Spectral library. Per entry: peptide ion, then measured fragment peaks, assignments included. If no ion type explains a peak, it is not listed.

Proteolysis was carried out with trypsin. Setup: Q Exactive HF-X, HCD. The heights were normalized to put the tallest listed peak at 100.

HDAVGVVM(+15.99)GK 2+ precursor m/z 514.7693
moz: 110.073, y: 100, id: Imm-H
moz: 129.104, y: 75, id: y1-H2O
moz: 130.088, y: 11, id: y1-NH3
moz: 147.115, y: 26, id: y1
moz: 204.137, y: 11, id: y2
moz: 253.096, y: 31, id: b2
moz: 351.176, y: 15, id: y3
moz: 423.212, y: 9, id: b4
moz: 450.241, y: 8, id: y4
moz: 482.772, y: 43, id: p-CH4SO(2+)
moz: 505.759, y: 10, id: p-H2O(2+)
moz: 606.343, y: 9, id: y6
moz: 678.359, y: 11, id: b7
moz: 712.441, y: 12, id: y8-CH4SO
moz: 776.436, y: 14, id: y8
moz: 827.475, y: 14, id: y9-CH4SO
moz: 891.472, y: 11, id: y9
Estimated confidence: firm

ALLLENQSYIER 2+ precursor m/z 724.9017
moz: 136.078, y: 23, id: Imm-Y
moz: 157.136, y: 52, id: a2
moz: 175.121, y: 19, id: y1
moz: 185.131, y: 100, id: b2
moz: 198.090, y: 3, id: QS-H2O internal
moz: 199.183, y: 31, id: LL-CO internal
moz: 215.142, y: 7, id: LE-CO internal
moz: 216.101, y: 6, id: QS internal
moz: 227.179, y: 24, id: LL internal
moz: 243.113, y: 3, id: NQ internal
moz: 243.138, y: 9, id: LE internal
moz: 244.096, y: 3, id: EN internal
moz: 298.217, y: 92, id: b3
moz: 304.166, y: 15, id: y2
moz: 356.223, y: 5, id: LLE internal
moz: 357.180, y: 3, id: LEN internal
moz: 383.311, y: 6, id: a4
moz: 411.303, y: 8, id: b4
moz: 417.252, y: 14, id: y3
moz: 455.232, y: 3, id: y7(2+)
moz: 519.753, y: 2, id: y8(2+)
moz: 540.346, y: 4, id: b5
moz: 567.784, y: 3, id: y9-NH3(2+)
moz: 576.300, y: 7, id: y9(2+)
moz: 580.318, y: 15, id: y4
moz: 632.840, y: 3, id: y10(2+)
moz: 633.335, y: 3, id: y10(2+) isotope
moz: 667.351, y: 37, id: y5
moz: 778.385, y: 4, id: y6-NH3
moz: 795.412, y: 22, id: y6
moz: 892.429, y: 7, id: y7-NH3
moz: 909.455, y: 70, id: y7
moz: 1020.495, y: 7, id: y8-H2O
moz: 1021.478, y: 10, id: y8-NH3
moz: 1038.499, y: 100, id: y8
moz: 1134.566, y: 6, id: y9-NH3
moz: 1151.585, y: 64, id: y9
moz: 1264.669, y: 23, id: y10
Estimated confidence: firm

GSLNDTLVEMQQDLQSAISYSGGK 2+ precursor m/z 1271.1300
moz: 129.104, y: 5, id: y1-H2O
moz: 147.115, y: 3, id: y1
moz: 204.138, y: 6, id: y2
moz: 215.143, y: 3, id: TL internal
moz: 228.138, y: 5, id: LN internal
moz: 230.080, y: 3, id: ND internal
moz: 240.137, y: 6, id: b3-H2O
moz: 261.160, y: 24, id: y3
moz: 313.121, y: 4, id: NDT-H2O internal
moz: 331.131, y: 5, id: NDT internal
moz: 343.166, y: 5, id: LND internal
moz: 348.193, y: 56, id: y4
moz: 372.194, y: 4, id: b4
moz: 443.258, y: 3, id: TLVE internal
moz: 444.216, y: 7, id: LNDT internal
moz: 469.212, y: 5, id: b5-H2O
moz: 470.198, y: 4, id: b5-NH3
moz: 487.222, y: 10, id: b5
moz: 511.258, y: 25, id: y5
moz: 570.257, y: 10, id: b6-H2O
moz: 571.249, y: 8, id: b6-NH3
moz: 580.280, y: 3, id: y6-H2O
moz: 588.270, y: 10, id: b6
moz: 598.292, y: 100, id: y6
moz: 673.357, y: 6, id: a7
moz: 683.347, y: 17, id: b7-H2O
moz: 701.357, y: 15, id: b7
moz: 711.378, y: 29, id: y7
moz: 765.390, y: 9, id: y8-NH3
moz: 782.416, y: 34, id: y8
moz: 800.427, y: 19, id: b8
moz: 869.448, y: 37, id: y9
moz: 911.457, y: 8, id: b9-H2O
moz: 929.474, y: 8, id: b9
moz: 980.477, y: 6, id: y10-NH3
moz: 997.509, y: 17, id: y10
moz: 1042.500, y: 6, id: b10-H2O
moz: 1043.484, y: 4, id: b10-NH3
moz: 1060.505, y: 6, id: b10
moz: 1110.597, y: 15, id: y11
moz: 1188.565, y: 4, id: b11
moz: 1225.619, y: 21, id: y12
moz: 1262.623, y: 3, id: p-NH3(2+)
moz: 1336.651, y: 5, id: y13-NH3
moz: 1353.688, y: 17, id: y13
moz: 1464.718, y: 8, id: y14-NH3
moz: 1481.750, y: 19, id: y14
moz: 1595.753, y: 3, id: y15-NH3
moz: 1612.788, y: 22, id: y15
moz: 1723.825, y: 4, id: y16-H2O
moz: 1724.792, y: 5, id: y16-NH3
moz: 1741.836, y: 31, id: y16
moz: 1840.900, y: 14, id: y17
Estimated confidence: firm

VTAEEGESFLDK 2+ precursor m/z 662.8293
moz: 102.057, y: 15, id: Imm-E
moz: 120.083, y: 17, id: Imm-F
moz: 129.104, y: 77, id: y1-H2O
moz: 130.088, y: 35, id: y1-NH3
moz: 147.115, y: 100, id: y1
moz: 173.131, y: 91, id: a2
moz: 183.115, y: 63, id: b2-H2O
moz: 201.126, y: 79, id: b2
moz: 244.169, y: 15, id: a3
moz: 254.153, y: 46, id: b3-H2O
moz: 262.143, y: 25, id: y2
moz: 302.138, y: 14, id: TAE internal
moz: 375.225, y: 19, id: y3
moz: 522.302, y: 12, id: y4
moz: 609.335, y: 29, id: y5
moz: 795.398, y: 62, id: y7
moz: 924.444, y: 57, id: y8
moz: 1053.487, y: 44, id: y9
moz: 1124.526, y: 83, id: y10
moz: 1225.576, y: 21, id: y11
Estimated confidence: firm

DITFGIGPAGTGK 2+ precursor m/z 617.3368
moz: 120.083, y: 12, id: Imm-F
moz: 129.104, y: 5, id: y1-H2O
moz: 130.088, y: 3, id: y1-NH3
moz: 147.115, y: 5, id: y1
moz: 186.127, y: 2, id: y2-H2O
moz: 187.147, y: 2, id: IT-CO internal
moz: 197.132, y: 2, id: IT-H2O internal
moz: 201.126, y: 100, id: a2
moz: 204.137, y: 7, id: y2
moz: 205.101, y: 2, id: FG internal
moz: 215.142, y: 12, id: IT internal
moz: 221.132, y: 35, id: TF-CO internal
moz: 226.122, y: 2, id: GPA internal
moz: 228.137, y: 13, id: GIG internal
moz: 229.122, y: 43, id: b2
moz: 231.117, y: 2, id: TF-H2O internal
moz: 249.127, y: 13, id: TF internal
moz: 288.139, y: 2, id: TFG-H2O internal
moz: 302.177, y: 2, id: a3
moz: 305.186, y: 6, id: y3
moz: 306.149, y: 14, id: TFG internal
moz: 312.160, y: 35, id: b3-H2O
moz: 327.173, y: 2, id: PAGT internal
moz: 330.171, y: 23, id: b3
moz: 344.200, y: 3, id: y4-H2O
moz: 362.208, y: 13, id: y4
moz: 384.194, y: 4, id: PAGTG internal
moz: 419.238, y: 2, id: ITFG internal
moz: 433.250, y: 2, id: y5
moz: 452.756, y: 2, id: y10(2+)
moz: 459.228, y: 6, id: b4-H2O
moz: 494.277, y: 2, id: y11-H2O(2+)
moz: 506.270, y: 2, id: a5
moz: 512.291, y: 2, id: y6-H2O
moz: 516.253, y: 6, id: b5-H2O
moz: 530.302, y: 26, id: y6
moz: 534.264, y: 9, id: b5
moz: 569.313, y: 8, id: y7-H2O
moz: 587.323, y: 78, id: y7
moz: 629.343, y: 3, id: b6-H2O
moz: 700.411, y: 17, id: y8
moz: 739.425, y: 3, id: y9-H2O
moz: 757.431, y: 65, id: y9
moz: 886.496, y: 3, id: y10-H2O
moz: 904.499, y: 26, id: y10
moz: 1005.550, y: 21, id: y11
Estimated confidence: firm